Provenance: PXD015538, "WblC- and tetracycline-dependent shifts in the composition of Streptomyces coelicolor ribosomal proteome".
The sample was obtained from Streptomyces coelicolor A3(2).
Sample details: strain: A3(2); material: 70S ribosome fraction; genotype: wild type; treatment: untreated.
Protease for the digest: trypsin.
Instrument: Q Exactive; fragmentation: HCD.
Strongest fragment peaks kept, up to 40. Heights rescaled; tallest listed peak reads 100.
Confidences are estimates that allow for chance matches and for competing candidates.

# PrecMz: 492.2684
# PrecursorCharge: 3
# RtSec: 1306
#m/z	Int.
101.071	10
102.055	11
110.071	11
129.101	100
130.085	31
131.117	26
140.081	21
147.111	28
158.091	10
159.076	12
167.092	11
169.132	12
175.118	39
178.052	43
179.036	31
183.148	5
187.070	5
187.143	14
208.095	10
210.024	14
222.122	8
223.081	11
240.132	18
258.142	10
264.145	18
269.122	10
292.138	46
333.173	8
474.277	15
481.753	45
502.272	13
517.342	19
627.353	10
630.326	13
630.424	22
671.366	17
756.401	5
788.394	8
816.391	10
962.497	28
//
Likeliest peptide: IQGTIPH(+57.02)PIQGEK (prob. 40%)
What each peak is: immonium Q (101.071) | immonium E (102.055) | immonium H (110.071) | y1-H2O+ (129.101) | y1-NH3+ (130.085) | y1+ (147.111) | y3++ (167.092) | y2-H2O+ (258.142) | y3+ (333.173) | y8++ (481.753) | internal-IPH(+57.02)P (502.272) | internal-PH(+57.02)PIQ (630.326) | y6+ (671.366) | y8+ (962.497)